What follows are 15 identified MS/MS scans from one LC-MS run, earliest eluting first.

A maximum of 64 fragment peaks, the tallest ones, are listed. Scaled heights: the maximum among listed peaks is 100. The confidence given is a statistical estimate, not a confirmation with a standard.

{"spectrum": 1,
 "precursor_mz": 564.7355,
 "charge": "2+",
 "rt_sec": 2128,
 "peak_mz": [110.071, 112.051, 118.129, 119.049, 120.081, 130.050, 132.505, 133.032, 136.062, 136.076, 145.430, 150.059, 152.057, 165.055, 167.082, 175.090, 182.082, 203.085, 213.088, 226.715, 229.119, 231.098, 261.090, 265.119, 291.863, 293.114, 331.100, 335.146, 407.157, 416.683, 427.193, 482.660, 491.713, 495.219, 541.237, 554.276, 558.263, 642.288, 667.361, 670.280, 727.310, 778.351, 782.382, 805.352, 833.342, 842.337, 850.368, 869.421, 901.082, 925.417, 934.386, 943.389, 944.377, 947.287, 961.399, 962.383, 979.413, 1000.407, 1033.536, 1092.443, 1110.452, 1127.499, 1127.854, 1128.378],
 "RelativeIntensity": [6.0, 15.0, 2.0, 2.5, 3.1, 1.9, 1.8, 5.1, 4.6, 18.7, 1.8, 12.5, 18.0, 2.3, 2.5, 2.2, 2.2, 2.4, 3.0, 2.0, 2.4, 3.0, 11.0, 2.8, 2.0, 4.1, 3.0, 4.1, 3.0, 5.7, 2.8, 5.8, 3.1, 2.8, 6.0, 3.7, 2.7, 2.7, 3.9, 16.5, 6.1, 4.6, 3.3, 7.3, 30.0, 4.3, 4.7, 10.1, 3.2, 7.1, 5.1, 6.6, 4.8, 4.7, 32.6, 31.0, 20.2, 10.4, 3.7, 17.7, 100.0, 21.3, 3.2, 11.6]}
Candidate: QGTDREYEM
Match confidence: 99%
Other candidates: none
Modifications: none; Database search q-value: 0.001; Protein's organism: Homo sapiens; Order not shown by the fragments: E6-Y7
Fragment ions: 150.059 -> y1 +M, 727.310 -> y5, 842.337 -> y6 +D, 943.389 -> y7 +T, 1000.407 -> y8 +G, 558.263 -> b5, 850.368 -> b7 +EY, 979.413 -> b8 +E, 261.090 -> y2-18, 541.237 -> b5-17, 670.280 -> b6-17, 833.342 -> b7-17, 416.683 -> b7-18^2, 961.399 -> b8-18, 962.383 -> b8-17, 265.119 -> internal-EY-28, 293.114 -> internal-EY, 136.076 -> Y immonium

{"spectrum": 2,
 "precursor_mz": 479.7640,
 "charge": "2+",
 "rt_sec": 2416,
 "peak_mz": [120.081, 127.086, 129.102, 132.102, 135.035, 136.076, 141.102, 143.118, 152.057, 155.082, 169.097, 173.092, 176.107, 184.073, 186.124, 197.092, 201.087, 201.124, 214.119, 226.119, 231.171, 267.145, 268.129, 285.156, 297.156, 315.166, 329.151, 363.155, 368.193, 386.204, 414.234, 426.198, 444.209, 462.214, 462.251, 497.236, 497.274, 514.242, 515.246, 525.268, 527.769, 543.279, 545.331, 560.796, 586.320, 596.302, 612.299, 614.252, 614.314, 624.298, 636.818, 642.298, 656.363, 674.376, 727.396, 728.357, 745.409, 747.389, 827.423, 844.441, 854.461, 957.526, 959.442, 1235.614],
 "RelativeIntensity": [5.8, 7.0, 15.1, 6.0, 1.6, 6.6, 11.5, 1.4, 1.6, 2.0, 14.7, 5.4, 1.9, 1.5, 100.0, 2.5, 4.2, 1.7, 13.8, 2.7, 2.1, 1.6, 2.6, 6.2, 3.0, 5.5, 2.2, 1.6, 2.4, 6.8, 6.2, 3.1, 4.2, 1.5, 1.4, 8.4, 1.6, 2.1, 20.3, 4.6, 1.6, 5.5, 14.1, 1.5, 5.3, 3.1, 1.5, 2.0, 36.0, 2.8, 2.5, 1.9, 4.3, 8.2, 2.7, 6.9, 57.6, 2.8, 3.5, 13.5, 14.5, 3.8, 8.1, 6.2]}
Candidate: NVAEGKEVL
Match confidence: 99%
Other candidates: none
Modifications: none; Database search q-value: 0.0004; Order not shown by the fragments: N1-V2, G5-E7
Fragment ions: 132.102 -> y1 +L, 231.171 -> y2 +V, 545.331 -> y5 +GKE, 674.376 -> y6 +E, 745.409 -> y7 +A, 214.119 -> b2 +NV, 285.156 -> b3 +A, 728.357 -> b7, 827.423 -> b8 +V, 656.363 -> y6-18, 727.396 -> y7-18, 414.234 -> y8-17^2, 197.092 -> b2-17, 267.145 -> b3-18, 268.129 -> b3-17, 186.124 -> a2, 173.092 -> internal-AE-28, 201.087 -> internal-AE, 297.156 -> internal-EGK-18, 315.166 -> internal-EGK, 386.204 -> internal-AEGK, 444.209 -> internal-EGKE

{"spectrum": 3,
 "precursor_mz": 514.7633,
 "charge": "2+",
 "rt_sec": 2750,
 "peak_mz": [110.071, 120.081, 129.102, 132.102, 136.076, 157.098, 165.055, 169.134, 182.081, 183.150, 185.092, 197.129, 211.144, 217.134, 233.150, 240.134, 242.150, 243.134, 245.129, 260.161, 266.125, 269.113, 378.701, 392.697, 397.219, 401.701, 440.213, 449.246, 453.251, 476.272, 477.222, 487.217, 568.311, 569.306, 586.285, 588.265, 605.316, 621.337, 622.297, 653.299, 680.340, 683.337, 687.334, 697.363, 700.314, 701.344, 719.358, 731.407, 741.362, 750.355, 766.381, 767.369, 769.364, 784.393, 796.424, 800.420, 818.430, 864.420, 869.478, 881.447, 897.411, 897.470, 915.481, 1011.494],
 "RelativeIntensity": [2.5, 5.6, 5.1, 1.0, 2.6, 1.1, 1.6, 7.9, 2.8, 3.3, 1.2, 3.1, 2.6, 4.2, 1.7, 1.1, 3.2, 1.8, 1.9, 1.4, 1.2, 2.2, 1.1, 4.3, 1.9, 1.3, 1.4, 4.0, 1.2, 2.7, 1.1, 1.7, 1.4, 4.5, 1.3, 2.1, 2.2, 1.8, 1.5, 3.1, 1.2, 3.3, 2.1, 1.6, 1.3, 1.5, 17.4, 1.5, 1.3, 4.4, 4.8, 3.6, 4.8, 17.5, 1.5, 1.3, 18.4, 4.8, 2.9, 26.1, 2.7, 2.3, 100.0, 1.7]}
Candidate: FPSQATHQL
Match confidence: 99%
Other candidates: none
Modifications: none; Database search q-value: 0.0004; Protein's organism: Homo sapiens; Order not shown by the fragments: A5-T6
Fragment ions: 132.102 -> y1 +L, 260.161 -> y2 +Q, 397.219 -> y3 +H, 569.306 -> y5 +AT, 697.363 -> y6 +Q, 784.393 -> y7 +S, 392.697 -> y7^2, 881.447 -> y8 +P, 245.129 -> b2 +FP, 769.364 -> b7, 242.150 -> y2-18, 243.134 -> y2-17, 680.340 -> y6-17, 766.381 -> y7-18, 767.369 -> y7-17, 864.420 -> y8-17, 440.213 -> b8-18^2, 217.134 -> a2, 622.297 -> internal-PSQATH, 110.071 -> H immonium, 120.081 -> F immonium
Apparently also in the isolation window: IPVNEKDTL (2+), giving 211.144 -> b2, 233.150 -> y2, 476.272 -> y4, 605.316 -> y5, 719.358 -> y6, 796.424 -> b7, 818.430 -> y7, 897.470 -> b8, 915.481 -> y8

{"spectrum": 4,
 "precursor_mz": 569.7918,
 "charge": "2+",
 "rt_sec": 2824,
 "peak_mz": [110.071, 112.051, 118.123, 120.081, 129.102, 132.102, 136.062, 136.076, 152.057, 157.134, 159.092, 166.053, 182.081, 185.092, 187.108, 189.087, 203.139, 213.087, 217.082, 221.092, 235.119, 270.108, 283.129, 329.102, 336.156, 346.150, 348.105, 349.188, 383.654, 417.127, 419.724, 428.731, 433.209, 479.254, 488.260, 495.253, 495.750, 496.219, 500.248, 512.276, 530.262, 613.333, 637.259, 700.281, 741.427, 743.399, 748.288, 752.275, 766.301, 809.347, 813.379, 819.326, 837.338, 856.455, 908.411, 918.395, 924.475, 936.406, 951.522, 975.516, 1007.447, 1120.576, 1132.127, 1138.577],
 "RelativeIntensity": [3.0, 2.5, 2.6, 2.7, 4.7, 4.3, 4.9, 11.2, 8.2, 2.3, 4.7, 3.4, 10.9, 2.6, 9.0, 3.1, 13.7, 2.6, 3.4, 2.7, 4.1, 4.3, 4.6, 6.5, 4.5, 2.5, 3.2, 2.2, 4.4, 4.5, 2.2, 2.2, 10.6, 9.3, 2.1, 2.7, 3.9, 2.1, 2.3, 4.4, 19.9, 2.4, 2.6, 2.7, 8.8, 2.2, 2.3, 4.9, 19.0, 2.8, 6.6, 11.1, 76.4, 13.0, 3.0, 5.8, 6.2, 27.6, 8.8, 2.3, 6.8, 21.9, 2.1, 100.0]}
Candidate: DVERIKDTY
Match confidence: 99%
Other candidates: none
Modifications: none; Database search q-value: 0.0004; Protein's organism: Homo sapiens; Order not shown by the fragments: E3-R4
Fragment ions: 182.081 -> y1 +Y, 283.129 -> y2 +T, 924.475 -> y7, 512.276 -> y8^2 +V, 500.248 -> b4, 613.333 -> b5 +I, 741.427 -> b6 +K, 856.455 -> b7 +D, 428.731 -> b7^2, 479.254 -> b8^2 +T, 419.724 -> b7-18^2, 187.108 -> a2, 1138.577 -> precursor, 136.076 -> Y immonium

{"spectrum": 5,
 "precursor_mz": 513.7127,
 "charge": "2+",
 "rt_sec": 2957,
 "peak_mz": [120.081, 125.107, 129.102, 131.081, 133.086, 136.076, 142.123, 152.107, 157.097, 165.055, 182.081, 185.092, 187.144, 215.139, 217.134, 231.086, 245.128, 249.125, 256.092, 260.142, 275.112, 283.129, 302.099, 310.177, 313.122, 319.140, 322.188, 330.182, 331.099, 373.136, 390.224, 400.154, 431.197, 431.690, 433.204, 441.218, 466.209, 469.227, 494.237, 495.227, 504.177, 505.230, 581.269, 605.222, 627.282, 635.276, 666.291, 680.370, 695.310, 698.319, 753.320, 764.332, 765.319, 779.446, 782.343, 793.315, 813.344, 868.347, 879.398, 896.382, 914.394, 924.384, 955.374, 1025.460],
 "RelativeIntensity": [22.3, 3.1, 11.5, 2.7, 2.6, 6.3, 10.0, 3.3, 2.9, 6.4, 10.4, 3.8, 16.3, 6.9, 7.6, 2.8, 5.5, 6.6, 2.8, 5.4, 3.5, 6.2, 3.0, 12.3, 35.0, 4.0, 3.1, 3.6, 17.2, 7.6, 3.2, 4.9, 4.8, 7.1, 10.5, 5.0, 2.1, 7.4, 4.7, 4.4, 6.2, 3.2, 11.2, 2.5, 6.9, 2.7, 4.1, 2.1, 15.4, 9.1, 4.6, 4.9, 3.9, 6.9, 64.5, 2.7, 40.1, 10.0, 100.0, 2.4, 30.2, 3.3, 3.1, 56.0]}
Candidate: ASDSAEFHY
Match confidence: 90%
Other candidates: none
Modifications: none; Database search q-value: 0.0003; Protein's organism: Homo sapiens; Order not shown by the fragments: A5-E6
Fragment ions: 182.081 -> y1 +Y, 319.140 -> y2 +H, 466.209 -> y3 +F, 666.291 -> y5 +AE, 753.320 -> y6 +S, 868.347 -> y7 +D, 955.374 -> y8 +S, 256.092 -> b3-18, 131.081 -> a2, 120.081 -> F immonium, 136.076 -> Y immonium
Apparently also in the isolation window: LTDADAMKY (2+), giving 215.139 -> b2, 310.177 -> y2, 441.218 -> y3, 627.282 -> y5, 698.319 -> y6, 813.344 -> y7, 914.394 -> y8

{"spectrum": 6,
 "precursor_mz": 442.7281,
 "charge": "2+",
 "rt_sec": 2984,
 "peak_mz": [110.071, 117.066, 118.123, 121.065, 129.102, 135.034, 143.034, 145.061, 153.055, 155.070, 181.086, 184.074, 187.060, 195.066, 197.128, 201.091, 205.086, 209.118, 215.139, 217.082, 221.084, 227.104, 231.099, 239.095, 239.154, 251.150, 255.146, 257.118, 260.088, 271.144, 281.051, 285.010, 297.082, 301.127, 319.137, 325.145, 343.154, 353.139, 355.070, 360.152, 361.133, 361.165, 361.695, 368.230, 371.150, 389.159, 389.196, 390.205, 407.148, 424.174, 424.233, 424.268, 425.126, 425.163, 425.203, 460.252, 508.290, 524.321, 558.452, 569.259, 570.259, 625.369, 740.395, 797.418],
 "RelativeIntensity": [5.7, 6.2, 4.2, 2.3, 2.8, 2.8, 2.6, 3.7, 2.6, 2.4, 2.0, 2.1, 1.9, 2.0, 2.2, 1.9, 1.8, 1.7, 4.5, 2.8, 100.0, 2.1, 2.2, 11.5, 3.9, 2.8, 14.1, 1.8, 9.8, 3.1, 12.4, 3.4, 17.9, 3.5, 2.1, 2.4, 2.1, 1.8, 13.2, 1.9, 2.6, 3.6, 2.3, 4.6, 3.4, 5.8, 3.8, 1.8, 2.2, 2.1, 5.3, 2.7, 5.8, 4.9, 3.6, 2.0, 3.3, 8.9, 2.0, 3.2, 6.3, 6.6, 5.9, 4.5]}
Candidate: SGDTGVIHV
Match confidence: 99%
Other candidates: none
Modifications: none; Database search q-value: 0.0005; Protein's organism: Homo sapiens; Order not shown by the fragments: G5-V6, H8-V9
Fragment ions: 255.146 -> y2 +HV, 368.230 -> y3 +I, 524.321 -> y5 +GV, 625.369 -> y6 +T, 740.395 -> y7 +D, 797.418 -> y8 +G, 145.061 -> b2 +SG, 260.088 -> b3 +D, 361.133 -> b4 +T, 361.695 -> y7-18^2, 390.205 -> y8-18^2, 117.066 -> a2, 110.071 -> H immonium

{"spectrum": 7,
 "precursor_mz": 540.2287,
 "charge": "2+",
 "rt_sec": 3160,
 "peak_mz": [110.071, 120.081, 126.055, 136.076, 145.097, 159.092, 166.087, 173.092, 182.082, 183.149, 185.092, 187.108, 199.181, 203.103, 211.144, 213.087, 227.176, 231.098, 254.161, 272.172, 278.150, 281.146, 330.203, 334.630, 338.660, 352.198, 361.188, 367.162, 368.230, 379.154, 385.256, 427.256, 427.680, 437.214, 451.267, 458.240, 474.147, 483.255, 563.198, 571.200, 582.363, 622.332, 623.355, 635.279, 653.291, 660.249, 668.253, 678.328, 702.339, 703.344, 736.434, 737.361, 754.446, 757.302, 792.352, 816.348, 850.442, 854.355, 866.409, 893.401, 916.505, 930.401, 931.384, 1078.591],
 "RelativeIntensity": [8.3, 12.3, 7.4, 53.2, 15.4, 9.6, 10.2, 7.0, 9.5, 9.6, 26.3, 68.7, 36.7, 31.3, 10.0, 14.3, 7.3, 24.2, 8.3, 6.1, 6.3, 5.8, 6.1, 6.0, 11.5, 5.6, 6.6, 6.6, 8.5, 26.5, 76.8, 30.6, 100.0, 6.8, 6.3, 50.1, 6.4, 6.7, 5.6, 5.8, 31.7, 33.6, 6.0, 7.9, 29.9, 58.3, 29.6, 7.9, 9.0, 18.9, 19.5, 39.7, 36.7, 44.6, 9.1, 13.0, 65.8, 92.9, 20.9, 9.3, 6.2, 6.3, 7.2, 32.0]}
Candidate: HADLSEYNM
Match confidence: 90%
Other candidates: none
Modifications: none; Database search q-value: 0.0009; Protein's organism: Homo sapiens; Order not shown by the fragments: H1-L4, S5-E6
Fragment ions: 437.214 -> b4, 653.291 -> b6 +SE, 816.348 -> b7 +Y, 930.401 -> b8 +N, 635.279 -> b6-18, 110.071 -> H immonium, 136.076 -> Y immonium

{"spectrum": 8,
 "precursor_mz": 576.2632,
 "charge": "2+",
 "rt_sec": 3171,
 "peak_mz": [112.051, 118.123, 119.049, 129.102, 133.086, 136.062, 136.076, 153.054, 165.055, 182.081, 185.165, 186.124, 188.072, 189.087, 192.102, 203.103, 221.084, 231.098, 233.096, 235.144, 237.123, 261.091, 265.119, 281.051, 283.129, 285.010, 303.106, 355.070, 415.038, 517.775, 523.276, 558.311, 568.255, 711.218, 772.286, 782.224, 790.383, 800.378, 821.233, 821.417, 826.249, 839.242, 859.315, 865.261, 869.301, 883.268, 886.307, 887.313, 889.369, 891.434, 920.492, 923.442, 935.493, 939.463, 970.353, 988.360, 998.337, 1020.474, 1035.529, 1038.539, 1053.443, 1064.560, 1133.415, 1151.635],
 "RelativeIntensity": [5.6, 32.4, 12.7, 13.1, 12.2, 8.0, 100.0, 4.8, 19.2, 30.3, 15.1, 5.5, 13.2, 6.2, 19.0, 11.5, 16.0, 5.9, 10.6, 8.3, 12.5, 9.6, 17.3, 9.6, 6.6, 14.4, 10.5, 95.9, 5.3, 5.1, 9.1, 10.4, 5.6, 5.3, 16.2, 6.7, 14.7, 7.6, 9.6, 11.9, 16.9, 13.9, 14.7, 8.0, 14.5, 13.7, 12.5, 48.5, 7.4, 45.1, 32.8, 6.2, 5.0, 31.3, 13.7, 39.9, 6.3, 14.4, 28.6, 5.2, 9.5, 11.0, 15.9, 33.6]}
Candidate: METSNERVW
Match confidence: 90%
Other candidates: none
Modifications: none; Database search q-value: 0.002; Protein's organism: Homo sapiens; Order not shown by the fragments: S4-W9
Fragment ions: 790.383 -> y6, 891.434 -> y7 +T, 1020.474 -> y8 +E, 261.091 -> b2 +ME, 233.096 -> a2

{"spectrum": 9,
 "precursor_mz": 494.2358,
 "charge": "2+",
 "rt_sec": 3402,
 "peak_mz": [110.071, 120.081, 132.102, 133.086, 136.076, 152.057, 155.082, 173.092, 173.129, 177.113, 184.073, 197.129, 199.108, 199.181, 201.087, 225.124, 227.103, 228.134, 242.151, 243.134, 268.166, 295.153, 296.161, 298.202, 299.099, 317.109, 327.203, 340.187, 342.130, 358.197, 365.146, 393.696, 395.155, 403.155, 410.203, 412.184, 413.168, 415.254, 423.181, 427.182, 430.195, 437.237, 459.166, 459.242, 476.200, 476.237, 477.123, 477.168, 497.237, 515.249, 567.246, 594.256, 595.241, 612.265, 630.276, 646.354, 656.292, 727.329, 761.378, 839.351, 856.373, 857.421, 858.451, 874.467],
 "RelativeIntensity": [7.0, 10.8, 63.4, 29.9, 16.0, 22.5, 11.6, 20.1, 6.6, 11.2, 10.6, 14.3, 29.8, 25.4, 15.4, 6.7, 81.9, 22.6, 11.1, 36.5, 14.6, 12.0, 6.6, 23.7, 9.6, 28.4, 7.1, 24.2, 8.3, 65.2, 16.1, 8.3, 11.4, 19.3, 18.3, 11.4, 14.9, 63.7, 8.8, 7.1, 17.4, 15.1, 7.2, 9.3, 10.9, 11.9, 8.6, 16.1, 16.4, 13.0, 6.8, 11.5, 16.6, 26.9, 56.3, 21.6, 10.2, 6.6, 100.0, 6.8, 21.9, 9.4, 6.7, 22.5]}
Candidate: EAINSDPEL
Match confidence: 98%
Other candidates: none
Modifications: none; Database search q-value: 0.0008; Protein's organism: Homo sapiens; Order not shown by the fragments: E1-A2, I3-S5
Fragment ions: 132.102 -> y1 +L, 358.197 -> y3 +PE, 201.087 -> b2 +EA, 515.249 -> b5 +INS, 630.276 -> b6 +D, 727.329 -> b7 +P, 856.373 -> b8 +E, 243.134 -> y2-18, 340.187 -> y3-18, 656.292 -> y6-18, 296.161 -> b3-18, 410.203 -> b4-18, 497.237 -> b5-18, 612.265 -> b6-18, 839.351 -> b8-17, 173.092 -> a2, 299.099 -> internal-NSD-18, 317.109 -> internal-NSD, 342.130 -> internal-DPE, 430.195 -> internal-INSD

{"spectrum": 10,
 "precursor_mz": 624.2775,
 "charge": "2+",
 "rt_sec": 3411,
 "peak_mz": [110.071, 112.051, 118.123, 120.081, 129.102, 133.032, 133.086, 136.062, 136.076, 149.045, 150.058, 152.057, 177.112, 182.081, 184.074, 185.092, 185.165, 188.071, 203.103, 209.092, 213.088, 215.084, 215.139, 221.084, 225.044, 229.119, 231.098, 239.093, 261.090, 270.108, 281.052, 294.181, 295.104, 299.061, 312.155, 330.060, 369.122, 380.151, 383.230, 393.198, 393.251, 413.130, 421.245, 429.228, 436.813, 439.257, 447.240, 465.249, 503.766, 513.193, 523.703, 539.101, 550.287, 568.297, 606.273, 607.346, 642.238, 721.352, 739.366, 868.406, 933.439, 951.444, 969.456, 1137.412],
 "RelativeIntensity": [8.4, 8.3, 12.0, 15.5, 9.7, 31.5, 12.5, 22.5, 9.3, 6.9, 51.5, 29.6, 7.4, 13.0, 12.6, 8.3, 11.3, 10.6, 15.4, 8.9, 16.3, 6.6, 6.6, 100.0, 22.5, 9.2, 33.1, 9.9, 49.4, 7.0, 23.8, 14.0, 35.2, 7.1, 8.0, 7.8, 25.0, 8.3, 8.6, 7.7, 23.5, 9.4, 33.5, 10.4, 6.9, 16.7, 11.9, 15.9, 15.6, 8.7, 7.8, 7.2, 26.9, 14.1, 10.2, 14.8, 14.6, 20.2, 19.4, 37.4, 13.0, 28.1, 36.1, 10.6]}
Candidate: EPIVENGETEM
Match confidence: 99%
Other candidates: none
Modifications: none; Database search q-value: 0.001; Protein's organism: Homo sapiens; Order not shown by the fragments: E1-V4, N6-G7
Fragment ions: 150.058 -> y1 +M, 380.151 -> y3 +TE, 439.257 -> b4, 568.297 -> b5 +E, 739.366 -> b7 +NG, 868.406 -> b8 +E, 969.456 -> b9 +T, 261.090 -> y2-18, 209.092 -> b2-18, 421.245 -> b4-18, 550.287 -> b5-18, 721.352 -> b7-18, 951.444 -> b9-18

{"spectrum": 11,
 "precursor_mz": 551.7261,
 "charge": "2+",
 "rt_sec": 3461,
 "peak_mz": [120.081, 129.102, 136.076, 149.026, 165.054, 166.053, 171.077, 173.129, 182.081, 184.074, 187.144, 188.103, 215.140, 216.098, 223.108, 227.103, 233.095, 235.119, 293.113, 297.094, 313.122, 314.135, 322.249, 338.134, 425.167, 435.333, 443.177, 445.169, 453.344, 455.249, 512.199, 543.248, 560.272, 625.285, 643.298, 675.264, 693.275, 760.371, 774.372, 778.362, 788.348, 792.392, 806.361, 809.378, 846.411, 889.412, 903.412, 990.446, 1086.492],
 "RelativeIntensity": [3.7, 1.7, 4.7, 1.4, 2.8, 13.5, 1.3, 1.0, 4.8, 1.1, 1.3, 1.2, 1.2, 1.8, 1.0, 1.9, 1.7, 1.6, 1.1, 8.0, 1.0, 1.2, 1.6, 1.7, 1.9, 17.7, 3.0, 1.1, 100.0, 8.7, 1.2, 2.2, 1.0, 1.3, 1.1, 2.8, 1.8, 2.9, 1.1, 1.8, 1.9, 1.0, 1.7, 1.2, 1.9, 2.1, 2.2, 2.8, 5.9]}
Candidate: YPESESIMM(+15.99)
Match confidence: 85%
Other candidates: other, probability 15%
Modifications: oxidation on M9; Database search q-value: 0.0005; Protein's organism: Homo sapiens; Order not shown by the fragments: Y1-S6
Fragment ions: 166.053 -> y1 +M(+15.99), 297.094 -> y2 +M, 693.275 -> b6, 806.361 -> b7 +I, 233.095 -> y2-64, 675.264 -> b6-18, 788.348 -> b7-18, 778.362 -> a7, 136.076 -> Y immonium

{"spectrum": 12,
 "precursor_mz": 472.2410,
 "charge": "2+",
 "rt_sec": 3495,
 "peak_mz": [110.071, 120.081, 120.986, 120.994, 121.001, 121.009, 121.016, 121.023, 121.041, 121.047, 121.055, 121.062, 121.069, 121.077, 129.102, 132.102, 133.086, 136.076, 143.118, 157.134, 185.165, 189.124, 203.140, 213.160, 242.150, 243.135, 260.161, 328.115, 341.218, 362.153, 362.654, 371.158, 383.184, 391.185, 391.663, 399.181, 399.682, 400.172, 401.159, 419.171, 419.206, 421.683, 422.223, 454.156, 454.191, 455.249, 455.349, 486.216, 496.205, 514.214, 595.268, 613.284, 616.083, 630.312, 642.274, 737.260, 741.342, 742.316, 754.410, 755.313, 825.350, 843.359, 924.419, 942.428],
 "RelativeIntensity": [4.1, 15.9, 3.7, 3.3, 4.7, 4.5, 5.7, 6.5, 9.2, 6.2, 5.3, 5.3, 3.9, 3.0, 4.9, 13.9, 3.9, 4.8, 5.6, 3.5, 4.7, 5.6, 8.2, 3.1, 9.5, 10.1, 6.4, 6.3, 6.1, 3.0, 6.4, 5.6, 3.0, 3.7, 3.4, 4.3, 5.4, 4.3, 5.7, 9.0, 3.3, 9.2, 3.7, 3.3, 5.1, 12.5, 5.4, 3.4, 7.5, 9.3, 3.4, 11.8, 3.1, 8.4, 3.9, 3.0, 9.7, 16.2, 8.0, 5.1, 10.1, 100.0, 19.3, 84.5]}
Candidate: VPDDSVQAL
Match confidence: 90%
Other candidates: none
Modifications: none; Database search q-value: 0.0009; Protein's organism: Homo sapiens; Order not shown by the fragments: V1-S5
Fragment ions: 132.102 -> y1 +L, 203.140 -> y2 +A, 514.214 -> b5, 613.284 -> b6 +V, 741.342 -> b7 +Q, 496.205 -> b5-18, 595.268 -> b6-18, 486.216 -> a5

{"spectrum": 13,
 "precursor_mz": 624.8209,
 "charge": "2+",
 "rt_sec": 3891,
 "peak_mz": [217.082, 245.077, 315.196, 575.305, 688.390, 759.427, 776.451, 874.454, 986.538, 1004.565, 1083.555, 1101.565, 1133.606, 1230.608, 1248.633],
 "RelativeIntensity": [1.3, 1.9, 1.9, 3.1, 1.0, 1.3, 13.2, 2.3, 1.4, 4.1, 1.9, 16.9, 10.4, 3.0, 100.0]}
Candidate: DEIDAIGGRRF
Match confidence: 90%
Other candidates: none
Modifications: none; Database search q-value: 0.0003; Protein's organism: Homo sapiens; Order not shown by the fragments: I3-D4, A5-R10
Fragment ions: 776.451 -> y7, 1004.565 -> y9 +ID, 1133.606 -> y10 +E, 245.077 -> b2 +DE, 1083.555 -> b10, 575.305 -> y5-17, 688.390 -> y6-17, 759.427 -> y7-17, 874.454 -> y8-17, 217.082 -> a2, 1248.633 -> precursor

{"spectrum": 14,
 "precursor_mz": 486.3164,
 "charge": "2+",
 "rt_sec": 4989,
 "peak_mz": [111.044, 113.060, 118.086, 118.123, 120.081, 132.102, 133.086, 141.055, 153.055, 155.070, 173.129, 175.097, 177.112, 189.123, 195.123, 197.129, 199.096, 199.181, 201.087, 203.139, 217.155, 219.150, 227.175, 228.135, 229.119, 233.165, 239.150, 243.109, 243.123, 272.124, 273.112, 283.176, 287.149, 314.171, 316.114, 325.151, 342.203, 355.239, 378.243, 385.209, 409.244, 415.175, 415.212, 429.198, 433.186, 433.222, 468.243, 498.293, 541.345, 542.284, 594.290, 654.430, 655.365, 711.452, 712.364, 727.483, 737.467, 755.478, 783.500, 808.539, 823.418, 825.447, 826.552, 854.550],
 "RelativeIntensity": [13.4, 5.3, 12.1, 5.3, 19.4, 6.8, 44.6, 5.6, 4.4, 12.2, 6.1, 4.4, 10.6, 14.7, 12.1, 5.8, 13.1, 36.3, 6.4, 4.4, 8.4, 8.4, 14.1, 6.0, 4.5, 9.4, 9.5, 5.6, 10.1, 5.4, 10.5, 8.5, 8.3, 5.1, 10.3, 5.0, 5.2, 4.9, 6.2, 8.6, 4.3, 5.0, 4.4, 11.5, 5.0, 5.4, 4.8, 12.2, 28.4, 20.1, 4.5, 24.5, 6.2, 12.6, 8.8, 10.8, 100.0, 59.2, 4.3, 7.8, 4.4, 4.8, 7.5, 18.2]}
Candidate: RVVSVLTVV
Match confidence: 99%
Other candidates: none
Modifications: none; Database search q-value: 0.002; Protein's organism: Homo sapiens; Order not shown by the fragments: R1-V5
Fragment ions: 118.086 -> y1 +V, 217.155 -> y2 +V, 541.345 -> b5, 654.430 -> b6 +L, 755.478 -> b7 +T, 378.243 -> b7^2, 854.550 -> b8 +V, 239.150 -> b2-17, 737.467 -> b7-18, 727.483 -> a7, 826.552 -> a8

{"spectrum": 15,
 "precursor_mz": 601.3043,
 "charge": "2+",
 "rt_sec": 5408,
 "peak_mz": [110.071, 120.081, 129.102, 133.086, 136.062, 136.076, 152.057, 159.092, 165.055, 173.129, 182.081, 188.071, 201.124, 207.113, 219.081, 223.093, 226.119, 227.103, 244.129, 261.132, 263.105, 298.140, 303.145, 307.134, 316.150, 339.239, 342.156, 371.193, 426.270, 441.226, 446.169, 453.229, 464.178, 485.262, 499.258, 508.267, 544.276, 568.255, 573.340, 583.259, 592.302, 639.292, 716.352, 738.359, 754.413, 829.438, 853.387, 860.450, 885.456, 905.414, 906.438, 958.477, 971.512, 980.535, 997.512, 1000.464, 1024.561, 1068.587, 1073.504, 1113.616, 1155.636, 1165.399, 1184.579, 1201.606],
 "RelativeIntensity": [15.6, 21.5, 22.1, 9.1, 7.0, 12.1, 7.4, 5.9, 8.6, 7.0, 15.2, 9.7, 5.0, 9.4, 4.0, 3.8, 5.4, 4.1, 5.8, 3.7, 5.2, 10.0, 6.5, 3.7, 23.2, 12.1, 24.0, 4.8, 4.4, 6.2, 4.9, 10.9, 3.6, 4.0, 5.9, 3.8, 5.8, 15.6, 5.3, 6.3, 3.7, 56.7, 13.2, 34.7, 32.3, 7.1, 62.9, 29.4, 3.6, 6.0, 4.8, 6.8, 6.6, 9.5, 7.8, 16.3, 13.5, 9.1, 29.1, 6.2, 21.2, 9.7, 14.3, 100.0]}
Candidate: KDEIFQVHW
Match confidence: 99%
Other candidates: none
Modifications: none; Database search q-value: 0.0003; Protein's organism: Homo sapiens; Order not shown by the fragments: F5-Q6
Fragment ions: 342.156 -> y2 +HW, 441.226 -> y3 +V, 716.352 -> y5 +FQ, 829.438 -> y6 +I, 958.477 -> y7 +E, 1073.504 -> y8 +D, 244.129 -> b2 +KD, 860.450 -> b7, 997.512 -> b8 +H, 499.258 -> b8^2, 226.119 -> b2-18, 227.103 -> b2-17, 592.302 -> precursor-18^2, 1201.606 -> precursor, 110.071 -> H immonium, 120.081 -> F immonium, 159.092 -> W immonium

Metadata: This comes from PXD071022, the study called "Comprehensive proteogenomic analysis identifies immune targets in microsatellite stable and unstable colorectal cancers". In terms of species, the sample is from Homo sapiens. Sample details: material: primary tumor tissue (rectum); clinical group: rectum adenocarcinoma; extract: HLA class I peptides (W6/32 immunoprecipitation). Undigested sample; no protease applied. Recorded on Orbitrap Ascend.